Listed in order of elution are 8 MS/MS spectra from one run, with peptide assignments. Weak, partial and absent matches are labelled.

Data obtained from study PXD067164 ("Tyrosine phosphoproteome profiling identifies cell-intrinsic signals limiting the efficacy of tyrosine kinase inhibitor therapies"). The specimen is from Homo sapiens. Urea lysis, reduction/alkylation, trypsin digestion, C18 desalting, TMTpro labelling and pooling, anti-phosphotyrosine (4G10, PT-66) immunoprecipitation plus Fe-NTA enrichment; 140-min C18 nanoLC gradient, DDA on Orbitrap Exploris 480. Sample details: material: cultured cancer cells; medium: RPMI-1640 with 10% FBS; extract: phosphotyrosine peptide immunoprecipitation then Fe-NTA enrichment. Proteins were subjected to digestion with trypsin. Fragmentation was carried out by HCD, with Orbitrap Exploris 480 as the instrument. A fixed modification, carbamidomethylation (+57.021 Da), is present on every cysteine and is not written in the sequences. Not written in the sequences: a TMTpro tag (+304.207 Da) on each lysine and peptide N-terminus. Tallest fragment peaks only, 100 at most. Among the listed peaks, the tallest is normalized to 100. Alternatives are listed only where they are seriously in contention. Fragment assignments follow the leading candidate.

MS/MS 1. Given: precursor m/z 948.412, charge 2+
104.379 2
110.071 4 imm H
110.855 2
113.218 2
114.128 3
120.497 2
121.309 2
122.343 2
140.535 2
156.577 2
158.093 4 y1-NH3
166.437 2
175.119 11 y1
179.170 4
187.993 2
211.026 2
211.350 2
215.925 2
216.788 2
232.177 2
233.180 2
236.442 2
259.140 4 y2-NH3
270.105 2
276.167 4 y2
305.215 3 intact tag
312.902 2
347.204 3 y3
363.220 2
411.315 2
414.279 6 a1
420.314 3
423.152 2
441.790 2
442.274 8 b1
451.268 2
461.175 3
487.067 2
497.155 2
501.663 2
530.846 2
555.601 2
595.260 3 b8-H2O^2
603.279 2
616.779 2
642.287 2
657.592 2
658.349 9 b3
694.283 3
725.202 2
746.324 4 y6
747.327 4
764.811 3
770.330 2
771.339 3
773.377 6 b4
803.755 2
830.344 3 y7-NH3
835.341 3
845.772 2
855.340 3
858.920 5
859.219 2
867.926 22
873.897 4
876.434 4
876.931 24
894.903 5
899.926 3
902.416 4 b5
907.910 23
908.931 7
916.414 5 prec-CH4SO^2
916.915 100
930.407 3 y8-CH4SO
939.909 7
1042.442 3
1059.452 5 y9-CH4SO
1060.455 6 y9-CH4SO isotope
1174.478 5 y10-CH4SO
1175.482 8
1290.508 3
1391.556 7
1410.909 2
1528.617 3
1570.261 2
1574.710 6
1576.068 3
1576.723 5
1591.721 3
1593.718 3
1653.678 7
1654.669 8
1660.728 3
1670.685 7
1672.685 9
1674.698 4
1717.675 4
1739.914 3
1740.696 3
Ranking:
  HTDDEM[Oxidation]TGY[Phospho]VATR	99%

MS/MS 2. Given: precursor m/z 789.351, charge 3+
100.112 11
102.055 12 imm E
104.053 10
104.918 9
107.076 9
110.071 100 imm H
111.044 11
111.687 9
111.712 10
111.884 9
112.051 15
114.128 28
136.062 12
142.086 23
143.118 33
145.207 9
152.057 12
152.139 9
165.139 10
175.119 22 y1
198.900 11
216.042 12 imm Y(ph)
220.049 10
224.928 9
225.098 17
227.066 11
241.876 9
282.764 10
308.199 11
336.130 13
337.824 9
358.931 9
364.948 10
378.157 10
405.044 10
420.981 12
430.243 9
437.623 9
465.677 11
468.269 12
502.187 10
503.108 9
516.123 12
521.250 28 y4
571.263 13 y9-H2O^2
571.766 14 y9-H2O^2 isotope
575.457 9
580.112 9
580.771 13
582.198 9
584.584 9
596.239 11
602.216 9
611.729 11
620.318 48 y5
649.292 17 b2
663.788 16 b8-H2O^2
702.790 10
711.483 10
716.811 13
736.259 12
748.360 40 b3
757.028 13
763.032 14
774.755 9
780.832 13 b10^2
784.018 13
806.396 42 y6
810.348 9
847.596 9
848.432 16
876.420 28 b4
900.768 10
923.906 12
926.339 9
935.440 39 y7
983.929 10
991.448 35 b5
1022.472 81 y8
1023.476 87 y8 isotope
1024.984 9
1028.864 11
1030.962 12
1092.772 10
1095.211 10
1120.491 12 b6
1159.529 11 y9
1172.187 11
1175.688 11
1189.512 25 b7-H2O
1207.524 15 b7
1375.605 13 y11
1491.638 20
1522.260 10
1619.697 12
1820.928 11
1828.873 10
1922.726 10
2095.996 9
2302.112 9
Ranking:
  Y[Phospho]TVQDESHSEWVSCVR	99%

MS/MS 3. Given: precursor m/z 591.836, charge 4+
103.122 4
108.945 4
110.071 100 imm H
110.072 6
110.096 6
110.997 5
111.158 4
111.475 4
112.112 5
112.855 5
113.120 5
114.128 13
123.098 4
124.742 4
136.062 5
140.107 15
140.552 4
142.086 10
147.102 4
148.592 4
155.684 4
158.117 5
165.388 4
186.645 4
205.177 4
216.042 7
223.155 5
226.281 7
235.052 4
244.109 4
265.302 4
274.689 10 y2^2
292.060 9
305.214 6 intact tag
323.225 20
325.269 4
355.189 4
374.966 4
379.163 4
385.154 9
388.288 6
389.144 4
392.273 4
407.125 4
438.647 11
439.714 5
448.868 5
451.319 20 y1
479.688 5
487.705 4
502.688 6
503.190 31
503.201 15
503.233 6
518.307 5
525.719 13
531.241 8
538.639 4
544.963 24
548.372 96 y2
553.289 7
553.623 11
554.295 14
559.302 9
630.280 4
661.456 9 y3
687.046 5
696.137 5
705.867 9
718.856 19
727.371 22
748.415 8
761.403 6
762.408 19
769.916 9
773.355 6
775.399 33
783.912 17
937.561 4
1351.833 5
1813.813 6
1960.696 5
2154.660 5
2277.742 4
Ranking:
  IEGHQDAVT[Phospho]AALLIPK	90%

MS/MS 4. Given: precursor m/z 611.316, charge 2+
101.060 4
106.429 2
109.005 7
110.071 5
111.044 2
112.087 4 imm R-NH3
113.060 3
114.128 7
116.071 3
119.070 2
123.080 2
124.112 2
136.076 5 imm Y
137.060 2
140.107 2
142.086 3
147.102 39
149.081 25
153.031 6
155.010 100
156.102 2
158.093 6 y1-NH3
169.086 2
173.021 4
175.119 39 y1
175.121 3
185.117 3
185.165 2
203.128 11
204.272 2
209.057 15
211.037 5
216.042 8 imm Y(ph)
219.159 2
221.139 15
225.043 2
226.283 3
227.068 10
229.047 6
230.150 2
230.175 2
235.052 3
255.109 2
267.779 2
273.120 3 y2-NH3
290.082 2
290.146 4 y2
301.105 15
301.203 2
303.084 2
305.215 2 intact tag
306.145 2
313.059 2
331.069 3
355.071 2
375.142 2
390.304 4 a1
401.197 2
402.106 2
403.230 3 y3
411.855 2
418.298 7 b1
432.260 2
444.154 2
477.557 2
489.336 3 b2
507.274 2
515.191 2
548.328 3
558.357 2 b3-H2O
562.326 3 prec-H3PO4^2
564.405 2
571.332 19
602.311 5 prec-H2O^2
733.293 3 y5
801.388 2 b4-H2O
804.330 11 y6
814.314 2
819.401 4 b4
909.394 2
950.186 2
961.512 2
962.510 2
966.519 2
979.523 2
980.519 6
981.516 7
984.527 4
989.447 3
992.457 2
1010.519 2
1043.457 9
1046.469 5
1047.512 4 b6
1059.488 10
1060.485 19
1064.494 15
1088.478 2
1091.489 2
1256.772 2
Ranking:
  LASY[Phospho]LDR	99%

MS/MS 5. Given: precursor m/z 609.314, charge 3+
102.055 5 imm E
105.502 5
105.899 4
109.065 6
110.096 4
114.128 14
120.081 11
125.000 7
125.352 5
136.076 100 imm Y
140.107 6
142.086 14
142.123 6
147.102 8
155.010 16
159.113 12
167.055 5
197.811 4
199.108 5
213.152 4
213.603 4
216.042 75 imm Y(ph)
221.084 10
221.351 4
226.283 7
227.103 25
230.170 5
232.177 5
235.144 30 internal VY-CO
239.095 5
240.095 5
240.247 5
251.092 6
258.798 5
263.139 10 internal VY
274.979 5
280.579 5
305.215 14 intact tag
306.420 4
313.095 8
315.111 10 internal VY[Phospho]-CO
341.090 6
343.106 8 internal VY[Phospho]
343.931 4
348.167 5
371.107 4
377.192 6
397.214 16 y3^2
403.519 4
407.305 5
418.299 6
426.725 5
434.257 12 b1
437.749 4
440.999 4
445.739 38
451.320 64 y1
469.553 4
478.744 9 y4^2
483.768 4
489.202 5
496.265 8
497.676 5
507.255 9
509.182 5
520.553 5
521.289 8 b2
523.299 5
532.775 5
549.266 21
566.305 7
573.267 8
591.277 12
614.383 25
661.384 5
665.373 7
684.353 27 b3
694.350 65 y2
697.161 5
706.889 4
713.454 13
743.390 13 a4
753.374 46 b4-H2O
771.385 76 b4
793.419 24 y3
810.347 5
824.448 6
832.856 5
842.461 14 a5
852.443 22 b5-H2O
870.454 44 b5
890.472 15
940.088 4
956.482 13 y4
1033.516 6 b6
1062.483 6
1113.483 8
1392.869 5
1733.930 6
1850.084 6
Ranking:
  ESYSVYVY[Phospho]K	98%

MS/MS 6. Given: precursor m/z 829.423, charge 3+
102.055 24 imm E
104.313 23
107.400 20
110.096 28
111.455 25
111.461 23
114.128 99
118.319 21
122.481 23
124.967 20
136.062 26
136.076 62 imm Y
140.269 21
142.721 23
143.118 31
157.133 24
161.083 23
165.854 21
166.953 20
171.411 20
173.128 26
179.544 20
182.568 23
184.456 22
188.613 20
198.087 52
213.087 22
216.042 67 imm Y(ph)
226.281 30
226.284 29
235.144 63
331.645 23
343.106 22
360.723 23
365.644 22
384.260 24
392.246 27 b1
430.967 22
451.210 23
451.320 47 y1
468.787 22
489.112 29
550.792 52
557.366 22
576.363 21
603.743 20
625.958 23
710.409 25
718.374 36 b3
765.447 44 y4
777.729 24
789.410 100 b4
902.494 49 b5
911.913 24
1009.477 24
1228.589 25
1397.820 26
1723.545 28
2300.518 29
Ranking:
  SYYAINTVY[Phospho]VYGQEK	40%
  SYYAINTVYVY[Phospho]GQEK	35%
  SYYAINT[Phospho]VYVYGQEK	15%
The peaks do not settle the modification site.

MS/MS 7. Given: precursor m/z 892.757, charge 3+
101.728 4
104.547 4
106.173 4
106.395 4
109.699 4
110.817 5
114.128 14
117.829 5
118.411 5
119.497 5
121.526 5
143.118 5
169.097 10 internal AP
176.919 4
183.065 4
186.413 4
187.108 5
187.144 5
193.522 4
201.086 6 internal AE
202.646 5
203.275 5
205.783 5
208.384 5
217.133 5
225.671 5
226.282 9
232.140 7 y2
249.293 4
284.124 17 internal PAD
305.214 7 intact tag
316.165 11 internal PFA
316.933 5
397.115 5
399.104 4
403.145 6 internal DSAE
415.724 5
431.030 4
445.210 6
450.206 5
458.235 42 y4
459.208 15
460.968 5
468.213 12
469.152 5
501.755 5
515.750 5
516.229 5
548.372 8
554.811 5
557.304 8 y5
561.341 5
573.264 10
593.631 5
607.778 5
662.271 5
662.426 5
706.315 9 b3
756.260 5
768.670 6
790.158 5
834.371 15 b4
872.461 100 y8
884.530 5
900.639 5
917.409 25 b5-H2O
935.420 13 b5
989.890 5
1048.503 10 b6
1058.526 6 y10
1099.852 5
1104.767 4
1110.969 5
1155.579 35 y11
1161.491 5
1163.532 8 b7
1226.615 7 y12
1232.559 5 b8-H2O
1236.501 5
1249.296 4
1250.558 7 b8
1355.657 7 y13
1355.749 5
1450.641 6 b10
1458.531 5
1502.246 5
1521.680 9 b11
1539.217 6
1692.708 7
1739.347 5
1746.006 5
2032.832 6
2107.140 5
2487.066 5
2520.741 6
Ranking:
  SAY[Phospho]QTIDSAEAPADPFAVPEGR	99%

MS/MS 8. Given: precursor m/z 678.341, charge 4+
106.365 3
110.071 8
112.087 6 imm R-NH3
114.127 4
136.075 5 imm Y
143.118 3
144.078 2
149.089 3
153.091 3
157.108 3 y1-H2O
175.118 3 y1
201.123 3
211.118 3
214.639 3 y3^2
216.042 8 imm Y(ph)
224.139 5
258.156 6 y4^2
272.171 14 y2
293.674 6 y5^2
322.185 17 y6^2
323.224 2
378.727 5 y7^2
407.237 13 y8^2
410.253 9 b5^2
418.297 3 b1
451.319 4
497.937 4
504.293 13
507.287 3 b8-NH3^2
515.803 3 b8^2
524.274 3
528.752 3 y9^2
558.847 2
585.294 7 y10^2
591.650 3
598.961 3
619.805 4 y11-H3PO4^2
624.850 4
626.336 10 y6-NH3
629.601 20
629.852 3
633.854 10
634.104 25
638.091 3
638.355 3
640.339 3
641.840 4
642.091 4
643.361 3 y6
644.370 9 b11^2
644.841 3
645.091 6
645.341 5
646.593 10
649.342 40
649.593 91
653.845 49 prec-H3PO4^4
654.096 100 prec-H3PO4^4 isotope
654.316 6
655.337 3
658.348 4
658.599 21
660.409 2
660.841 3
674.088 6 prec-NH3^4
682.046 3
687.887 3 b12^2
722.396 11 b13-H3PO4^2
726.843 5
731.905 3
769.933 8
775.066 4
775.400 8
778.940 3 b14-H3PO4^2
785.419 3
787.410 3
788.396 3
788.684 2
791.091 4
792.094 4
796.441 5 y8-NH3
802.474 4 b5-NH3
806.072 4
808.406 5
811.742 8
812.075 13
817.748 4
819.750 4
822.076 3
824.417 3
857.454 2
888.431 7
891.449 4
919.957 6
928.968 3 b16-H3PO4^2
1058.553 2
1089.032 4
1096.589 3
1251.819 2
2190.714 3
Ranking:
  LSSARPGGLGSSS[Phospho]LY[Phospho]GLGASRPR	98%